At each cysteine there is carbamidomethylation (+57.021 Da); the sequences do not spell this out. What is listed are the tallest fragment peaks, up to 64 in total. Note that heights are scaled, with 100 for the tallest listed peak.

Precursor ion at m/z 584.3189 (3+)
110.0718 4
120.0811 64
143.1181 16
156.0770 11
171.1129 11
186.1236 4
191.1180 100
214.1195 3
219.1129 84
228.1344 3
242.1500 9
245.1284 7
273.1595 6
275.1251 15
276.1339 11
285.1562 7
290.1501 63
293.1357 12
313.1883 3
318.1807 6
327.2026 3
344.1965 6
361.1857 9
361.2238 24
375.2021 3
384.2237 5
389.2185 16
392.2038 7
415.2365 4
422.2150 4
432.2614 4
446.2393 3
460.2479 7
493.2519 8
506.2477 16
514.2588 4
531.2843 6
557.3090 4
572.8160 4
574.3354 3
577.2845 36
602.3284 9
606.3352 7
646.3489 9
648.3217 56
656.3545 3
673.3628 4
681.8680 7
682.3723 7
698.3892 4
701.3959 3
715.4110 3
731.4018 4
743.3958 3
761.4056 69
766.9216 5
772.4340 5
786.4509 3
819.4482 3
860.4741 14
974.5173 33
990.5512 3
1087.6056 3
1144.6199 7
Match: AFAVAFGINVLAANVHH
Estimated confidence: very high
Alternative assignments: none found
PTMs: none; Monoisotopic mass: 1749.9315 Da; Mass error: +1.9 ppm; Share of listed intensity explained: 86%; Protein's organism: Homo sapiens; Observed mass: 1749.935 Da; Residues the ladder does not order: A1-F2
Ion assignments:
ion	m/z
a2	191.1180
b2	219.1129
y7	761.4056
imm. F	120.0811
b3	290.1501
y6	648.3217
y5	577.2845
y9	974.5173
a4	361.2238
y4	506.2477
internal AV-CO	143.1181
b4	389.2185
y2-H2O	275.1251
y8	860.4741
y2	293.1357
y1	156.0770
internal AV	171.1129
internal AFG	276.1339
internal AVA	242.1500
y12^2	646.3489
y11	1144.6199
y13^2+i	682.3723
y3	392.2038
y13^2	681.8680
internal GIN	285.1562
internal FAV	318.1807
internal GINV	384.2237
y15^2	766.9216
internal NV-CO	186.1236
internal ANVH	422.2150
imm. H	110.0718
y14^2	731.4018
y11^2	572.8160
internal INV	327.2026
y10	1087.6056
internal NV	214.1195
internal VAFG	375.2021
internal IN	228.1344

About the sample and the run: organism=Homo sapiens. Fragmented using HCD.